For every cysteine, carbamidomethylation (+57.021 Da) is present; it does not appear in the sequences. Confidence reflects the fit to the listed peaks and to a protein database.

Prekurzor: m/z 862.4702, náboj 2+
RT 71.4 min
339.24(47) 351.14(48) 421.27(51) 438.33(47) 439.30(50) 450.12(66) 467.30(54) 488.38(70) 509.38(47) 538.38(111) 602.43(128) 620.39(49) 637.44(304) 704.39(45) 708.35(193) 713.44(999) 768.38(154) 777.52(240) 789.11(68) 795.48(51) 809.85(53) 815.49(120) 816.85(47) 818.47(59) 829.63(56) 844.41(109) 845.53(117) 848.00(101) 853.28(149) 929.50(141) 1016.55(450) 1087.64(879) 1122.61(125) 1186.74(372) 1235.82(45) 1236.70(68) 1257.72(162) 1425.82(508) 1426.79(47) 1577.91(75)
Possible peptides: {"VAQPAAVASNNVNDLIK": "99%"}
Modifications: none; Mass error: -0.3 ppm; Explained intensity: 85%; Cleavages seen: 10 of 16; Protein match: Serine-aspartate repeat-containing protein E (sdrE, O86489); Location: 269-285; Observed mass: 1722.926 Da; Specificity: one end was not made by the enzyme
Labelled peaks: 439.30 [a5]; 467.30 [b5]; 488.38 [y4]; 538.38 [b6]; 602.43 [y5]; 620.39 [b7-NH3]; 637.44 [b7]; 708.35 [b8]; 713.44 [y14++]; 768.38 [y15-H2O++]; 777.52 [b9-H2O or y15++]; 795.48 [b9]; 815.49 [y7]; 853.28 [precursor-H2O++]; 929.50 [y8]; 1016.55 [y9]; 1087.64 [y10]; 1122.61 [b12]; 1186.74 [y11]; 1236.70 [b13]; 1257.72 [y12]; 1425.82 [y14]; 1426.79 [y14 isotope]; 1577.91 [b16]

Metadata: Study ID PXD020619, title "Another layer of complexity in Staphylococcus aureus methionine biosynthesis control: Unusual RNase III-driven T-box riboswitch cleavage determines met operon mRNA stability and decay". The sample was sourced from Staphylococcus aureus subsp. aureus str. Newman. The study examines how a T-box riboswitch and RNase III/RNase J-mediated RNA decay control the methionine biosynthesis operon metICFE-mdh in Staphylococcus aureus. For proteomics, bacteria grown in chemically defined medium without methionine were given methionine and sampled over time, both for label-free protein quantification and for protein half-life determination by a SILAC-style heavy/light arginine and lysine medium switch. Sample details: strain: Newman; material: cells; medium: chemically defined medium without methionine; treatment: methionine addition after methionine deprivation; dose: 10 mM methionine; time: 240 min after methionine addition; method: Orbitrap Elite, label-free. Enzyme used for proteolysis: trypsin. Method used for fragmentation: CID. Low-resolution MS/MS; allow 0.5 m/z on fragment masses.